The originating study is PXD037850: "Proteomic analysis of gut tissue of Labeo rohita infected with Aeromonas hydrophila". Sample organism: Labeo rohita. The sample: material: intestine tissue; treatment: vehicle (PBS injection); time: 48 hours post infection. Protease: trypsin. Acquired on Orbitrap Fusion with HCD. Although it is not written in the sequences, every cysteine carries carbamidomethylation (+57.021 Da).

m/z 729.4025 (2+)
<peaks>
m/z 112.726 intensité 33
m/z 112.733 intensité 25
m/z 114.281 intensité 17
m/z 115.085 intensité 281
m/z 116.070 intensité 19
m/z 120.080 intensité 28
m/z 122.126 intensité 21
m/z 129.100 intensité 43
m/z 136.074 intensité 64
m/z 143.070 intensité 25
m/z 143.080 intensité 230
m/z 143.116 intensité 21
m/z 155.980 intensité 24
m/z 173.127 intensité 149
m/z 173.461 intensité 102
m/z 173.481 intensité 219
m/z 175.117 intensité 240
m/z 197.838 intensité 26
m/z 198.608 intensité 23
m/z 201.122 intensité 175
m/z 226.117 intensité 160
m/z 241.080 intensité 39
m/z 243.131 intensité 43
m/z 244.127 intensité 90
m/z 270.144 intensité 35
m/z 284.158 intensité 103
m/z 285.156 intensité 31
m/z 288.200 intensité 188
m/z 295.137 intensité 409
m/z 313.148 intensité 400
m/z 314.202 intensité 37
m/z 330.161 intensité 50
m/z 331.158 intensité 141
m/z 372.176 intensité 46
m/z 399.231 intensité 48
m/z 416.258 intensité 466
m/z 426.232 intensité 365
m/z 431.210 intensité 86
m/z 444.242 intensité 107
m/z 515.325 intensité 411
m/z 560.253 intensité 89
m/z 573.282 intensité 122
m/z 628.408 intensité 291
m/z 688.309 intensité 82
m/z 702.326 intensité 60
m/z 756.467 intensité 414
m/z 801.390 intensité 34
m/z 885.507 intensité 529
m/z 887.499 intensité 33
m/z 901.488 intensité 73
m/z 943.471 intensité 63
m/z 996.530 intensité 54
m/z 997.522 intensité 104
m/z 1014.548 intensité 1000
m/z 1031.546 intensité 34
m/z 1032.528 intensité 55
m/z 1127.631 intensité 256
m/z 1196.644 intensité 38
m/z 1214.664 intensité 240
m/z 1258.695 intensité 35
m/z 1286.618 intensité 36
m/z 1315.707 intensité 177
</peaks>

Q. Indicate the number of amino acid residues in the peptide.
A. A total of 12 residues.

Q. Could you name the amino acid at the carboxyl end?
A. Arginine [R].

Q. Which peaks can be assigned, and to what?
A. a1 115.085; b1 143.080; int(SL-CO) 173.127; y1 175.117; int(SL) 201.122; b2-H2O 226.117; int(LE) 243.131; b2 244.127; y2 288.200; b3-H2O 313.148; int(SLE) 330.161; b3 331.158; int(LEE) 372.176; y3-NH3 399.231; y3 416.258; b4-H2O 426.232; int(TSLE) 431.210; b4 444.242; y4 515.325; b5 573.282; y5 628.408; b6 702.326; y6 756.467; y7 885.507; b8 943.471; y8-H2O 996.530; y8-NH3 997.522; y8 1014.548; y9 1127.631; y10-H2O 1196.644; y10 1214.664; y11 1315.707

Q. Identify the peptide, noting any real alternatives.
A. (carb)-VTSLEEQIVQLR
Chance of being right: 90%

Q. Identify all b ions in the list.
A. b1, b2, b3, b4, b5, b6 and b8.

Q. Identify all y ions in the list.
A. y1, y2, y3, y4, y5, y6, y7, y8, y9, y10 and y11.

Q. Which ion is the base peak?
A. m/z 1014.548: y8, the last 8 residues (EEQIVQLR), charge 1+.